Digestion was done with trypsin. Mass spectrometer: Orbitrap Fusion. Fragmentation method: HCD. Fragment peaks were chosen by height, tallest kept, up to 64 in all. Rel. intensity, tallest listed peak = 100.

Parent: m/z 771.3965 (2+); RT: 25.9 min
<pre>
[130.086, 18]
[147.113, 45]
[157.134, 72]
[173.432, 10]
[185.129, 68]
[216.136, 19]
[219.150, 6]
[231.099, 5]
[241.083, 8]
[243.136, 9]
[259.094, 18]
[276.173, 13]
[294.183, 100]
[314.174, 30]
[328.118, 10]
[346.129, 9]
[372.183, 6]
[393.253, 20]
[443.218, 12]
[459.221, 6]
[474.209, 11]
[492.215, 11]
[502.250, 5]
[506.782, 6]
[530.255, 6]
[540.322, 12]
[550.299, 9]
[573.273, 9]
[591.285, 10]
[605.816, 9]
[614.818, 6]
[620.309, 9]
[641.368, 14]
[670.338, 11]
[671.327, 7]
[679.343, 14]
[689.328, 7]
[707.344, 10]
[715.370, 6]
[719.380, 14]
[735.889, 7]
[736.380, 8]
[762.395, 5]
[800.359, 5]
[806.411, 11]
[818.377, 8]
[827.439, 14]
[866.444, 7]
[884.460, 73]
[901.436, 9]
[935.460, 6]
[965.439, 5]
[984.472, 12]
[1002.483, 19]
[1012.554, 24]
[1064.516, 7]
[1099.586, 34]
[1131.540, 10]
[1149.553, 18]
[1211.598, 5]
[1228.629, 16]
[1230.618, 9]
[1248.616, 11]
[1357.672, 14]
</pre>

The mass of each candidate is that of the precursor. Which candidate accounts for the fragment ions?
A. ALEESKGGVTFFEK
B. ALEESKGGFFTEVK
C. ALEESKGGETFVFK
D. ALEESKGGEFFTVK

C, that is, ALEESKGGETFVFK. b and y ions matched in the spectrum: 18 for A, 17 for B, 25 for C and 19 for D.

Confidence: 99%
Identified fragments: y2 294.183, y8 884.460, a2 157.134, b2 185.129, y1 147.113, y10 1099.586, b3 314.174, y9 1012.554, y3 393.253, b10 1002.483, int. SK 216.136, b11 1149.553, int. EE 259.094, y1-17 130.086, y11 1228.629, y12(2+) 679.343, y5 641.368, y12 1357.672, y7 827.439, y2-18 276.173, b4 443.218, y4 540.322, b10-18 984.472, b12 1248.616, y12-18(2+) 670.338, b11-18 1131.540, int. EES-18 328.118, b12-18 1230.618, b9 901.436, int. LE 243.136, int. EES 346.129, y10(2+) 550.299, y11-18(2+) 605.816, int. EE-18 241.083, y8-18 866.444, y13(2+) 735.889, b7 715.370, y11(2+) 614.818, int. LEE 372.183, y9(2+) 506.782, b5 530.255, int. ET 231.099, p-18(2+) 762.395, y11-17 1211.598